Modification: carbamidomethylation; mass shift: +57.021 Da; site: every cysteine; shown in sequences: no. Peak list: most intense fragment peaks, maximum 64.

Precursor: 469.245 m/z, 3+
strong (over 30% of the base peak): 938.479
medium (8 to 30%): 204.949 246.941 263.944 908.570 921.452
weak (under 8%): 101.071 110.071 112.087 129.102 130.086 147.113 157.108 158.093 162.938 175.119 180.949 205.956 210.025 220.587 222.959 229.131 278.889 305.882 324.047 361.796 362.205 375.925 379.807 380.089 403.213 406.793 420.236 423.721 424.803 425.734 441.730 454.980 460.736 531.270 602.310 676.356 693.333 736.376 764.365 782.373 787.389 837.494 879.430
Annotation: {"y1 +K": 147.113, "y3 +TN": 362.205, "y7": 676.356, "b3 +RVM(ox)": 403.213, "b4 +Q": 531.270, "b5 +A": 602.310, "b7 +QG": 787.389, "y1-H2O": 129.102, "y1-NH3": 130.086, "Q immonium": 101.071, "R-NH3 immonium": 112.087}
Candidates, best first:
#1 RVM(ox)QAQGSGLTNK [strong]
Calculated monoisotopic mass: 1404.7143 Da | Matched intensity: 9% | Neutral mass: 1404.713 Da | Residues the ladder does not order: R1-M3, S8-L10, T11-N12

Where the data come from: The proteins were cleaved with trypsin. The mass spectrometer was Orbitrap Fusion. Note that fragments of known charge are reported as if singly charged.